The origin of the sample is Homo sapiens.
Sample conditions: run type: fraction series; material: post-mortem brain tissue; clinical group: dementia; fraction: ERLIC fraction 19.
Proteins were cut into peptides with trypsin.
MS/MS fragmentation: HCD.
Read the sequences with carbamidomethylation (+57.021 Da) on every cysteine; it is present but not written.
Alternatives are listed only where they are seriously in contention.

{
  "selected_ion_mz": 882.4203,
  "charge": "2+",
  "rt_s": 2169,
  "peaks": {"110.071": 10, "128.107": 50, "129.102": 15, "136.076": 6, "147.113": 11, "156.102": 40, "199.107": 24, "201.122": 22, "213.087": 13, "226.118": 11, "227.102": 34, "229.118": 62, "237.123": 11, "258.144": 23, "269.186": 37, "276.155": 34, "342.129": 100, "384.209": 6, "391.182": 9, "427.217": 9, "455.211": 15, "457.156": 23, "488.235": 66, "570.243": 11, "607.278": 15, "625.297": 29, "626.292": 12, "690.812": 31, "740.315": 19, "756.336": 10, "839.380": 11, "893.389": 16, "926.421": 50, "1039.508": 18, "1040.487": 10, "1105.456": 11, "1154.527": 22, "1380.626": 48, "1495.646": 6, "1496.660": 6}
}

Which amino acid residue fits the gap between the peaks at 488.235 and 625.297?
A difference of 137.062 is observed; it matches histidine (H), residue mass 137.059.

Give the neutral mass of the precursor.
M = (m/z − 1.00728) × 2 = 1762.826 Da.

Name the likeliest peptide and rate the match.
[Acetyl]-LLDPEDISVDHPDEK (confidence 0.99)

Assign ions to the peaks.
110.071 = imm. H; 128.107 = a1; 129.102 = y1-18; 147.113 = y1; 156.102 = b1; 199.107 = int. PE-28; 201.122 = int. IS; 213.087 = int. DP; 227.102 = int. PE; 229.118 = int. LD; 258.144 = y2-18; 269.186 = b2; 276.155 = y2; 342.129 = int. DPE; 384.209 = b3; 391.182 = y3; 455.211 = int. LDPE; 457.156 = int. DPED; 488.235 = y4; 607.278 = y5-18; 625.297 = y5; 690.812 = y12(2+); 740.315 = y6; 839.380 = y7; 926.421 = y8; 1039.508 = y9; 1154.527 = y10; 1380.626 = y12; 1495.646 = y13; 1496.660 = y13+i

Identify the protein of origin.
Spectrin beta chain, non-erythrocytic 1 (SPTBN1, Q01082), residues 250 to 264.

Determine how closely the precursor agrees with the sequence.
Theoretical m/z 882.4203; mass error 0.0 ppm.